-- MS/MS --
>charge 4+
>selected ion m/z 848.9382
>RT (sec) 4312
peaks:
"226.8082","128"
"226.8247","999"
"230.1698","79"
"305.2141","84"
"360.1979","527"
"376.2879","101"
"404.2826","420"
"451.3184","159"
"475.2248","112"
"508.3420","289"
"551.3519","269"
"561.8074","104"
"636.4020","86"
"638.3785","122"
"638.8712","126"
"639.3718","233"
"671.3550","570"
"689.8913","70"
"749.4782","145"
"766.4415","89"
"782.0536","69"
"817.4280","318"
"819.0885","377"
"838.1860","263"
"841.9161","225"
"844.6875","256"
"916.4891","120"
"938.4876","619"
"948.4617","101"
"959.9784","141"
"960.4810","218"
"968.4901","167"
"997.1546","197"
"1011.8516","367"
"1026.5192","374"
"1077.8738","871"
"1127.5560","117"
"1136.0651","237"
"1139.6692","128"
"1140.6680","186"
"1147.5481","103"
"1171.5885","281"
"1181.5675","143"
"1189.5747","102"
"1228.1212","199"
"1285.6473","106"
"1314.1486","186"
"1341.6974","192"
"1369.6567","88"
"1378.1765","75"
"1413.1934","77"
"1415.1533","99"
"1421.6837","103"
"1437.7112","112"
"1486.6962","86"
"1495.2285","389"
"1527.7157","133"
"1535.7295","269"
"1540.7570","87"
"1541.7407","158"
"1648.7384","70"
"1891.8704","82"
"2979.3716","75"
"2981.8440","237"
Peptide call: [TMTpro]-VFSQGDIASFTPRPEDGK[TMTpro]TFEDNAR, 99%
Modified residues: a TMTpro tag on the N-terminus and a TMTpro tag on K18; Monoisotopic mass: 3391.7294 Da; Precursor error: -1.7 ppm; Share of listed intensity explained: 55%; Organism: Bdellovibrio bacteriovorus; Stretches of unproven order: S9-T11, P12-R13, P14-D16, G17-E21, N23-R25
Identified fragments: whole tag 305.2141, y3 360.1979, a1 376.2879, b1 404.2826, y4 475.2248, b2 551.3519, b3 638.3785, y9²⁺ 671.3550, b4 766.4415, y19³⁺ 819.0885, y12²⁺ 841.9161, precursor-NH3⁴⁺ 844.6875, b6 938.4876, y14-NH3²⁺ 959.9784, b15-NH3²⁺ 960.4810, y14²⁺ 968.4901, y24³⁺ 997.1546, b22³⁺ 1011.8516, b16²⁺ 1026.5192, y17-NH3²⁺ 1127.5560, y17²⁺ 1136.0651, y18²⁺ 1171.5885, y19²⁺ 1228.1212, y20²⁺ 1285.6473, y21²⁺ 1314.1486, y9 1341.6974, y22-NH3²⁺ 1369.6567, y22²⁺ 1378.1765, y23-NH3²⁺ 1413.1934, y23²⁺ 1421.6837, y24-NH3²⁺ 1486.6962, y24²⁺ 1495.2285

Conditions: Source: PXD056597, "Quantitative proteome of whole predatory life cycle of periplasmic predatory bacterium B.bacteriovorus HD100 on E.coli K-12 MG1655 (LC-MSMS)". Sample origin: Bdellovibrio bacteriovorus HD100. The sample: strain: HD100 and K-12 MG1655; material: cell pellet; genotype: wild type; medium: Ca/HEPES buffer. The proteins had been digested by trypsin. Tandem mass spectra were obtained on Orbitrap Fusion Lumos.